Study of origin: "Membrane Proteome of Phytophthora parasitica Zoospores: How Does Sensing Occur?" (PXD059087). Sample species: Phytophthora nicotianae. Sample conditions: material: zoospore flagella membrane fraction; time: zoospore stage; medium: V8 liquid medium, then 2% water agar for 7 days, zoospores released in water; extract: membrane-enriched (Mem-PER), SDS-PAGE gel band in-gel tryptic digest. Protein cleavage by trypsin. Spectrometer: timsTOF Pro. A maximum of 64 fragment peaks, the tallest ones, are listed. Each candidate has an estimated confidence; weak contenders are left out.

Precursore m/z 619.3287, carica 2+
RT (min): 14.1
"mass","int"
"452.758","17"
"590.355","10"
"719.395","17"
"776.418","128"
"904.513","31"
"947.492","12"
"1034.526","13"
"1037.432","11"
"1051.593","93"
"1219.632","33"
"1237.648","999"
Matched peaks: y6 = 590.355, y7 = 719.395, y8 = 776.418, y9 = 904.513, y9++ = 452.758, y10 = 1051.593, b9 = 947.492, b10 = 1034.526, precursor = 1237.648
Hits:
  ADFKGELSVSGK [very strong]
Calculated mass: 1236.6350 Da | Share of listed intensity explained: 97%